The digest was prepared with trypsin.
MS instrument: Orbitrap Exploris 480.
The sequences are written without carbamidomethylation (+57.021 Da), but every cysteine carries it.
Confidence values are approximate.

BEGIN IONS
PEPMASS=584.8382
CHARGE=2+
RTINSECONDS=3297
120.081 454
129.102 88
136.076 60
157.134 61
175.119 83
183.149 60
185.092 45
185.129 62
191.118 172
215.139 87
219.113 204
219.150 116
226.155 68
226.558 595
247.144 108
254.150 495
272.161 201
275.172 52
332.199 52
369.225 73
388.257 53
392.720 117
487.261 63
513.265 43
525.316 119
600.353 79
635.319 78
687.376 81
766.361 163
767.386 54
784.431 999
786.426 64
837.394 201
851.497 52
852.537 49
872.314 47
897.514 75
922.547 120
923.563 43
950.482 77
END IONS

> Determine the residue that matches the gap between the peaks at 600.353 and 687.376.
The distance between the peaks is 87.023, which fits the residue mass of serine (S), 87.032.

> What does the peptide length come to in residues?
Length: 12 residues.

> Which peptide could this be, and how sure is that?
GTILPSLGASPR
Chance of being right: 0.99

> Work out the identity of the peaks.
175.12 (y1); 487.26 (y5); 600.35 (y6); 687.38 (y7); 784.43 (y8); 392.72 (y8²⁺); 272.16 (b3); 897.51 (b10); 254.15 (b3-H2O); 513.27 (internal-PSLGAS)
Looks chimeric with: FAIAMSCIQK (2+), giving 219.11 (b2); 275.17 (y2); 332.20 (b3); 388.26 (y3); 635.32 (y5); 766.36 (y6); 837.39 (y7); 950.48 (y8)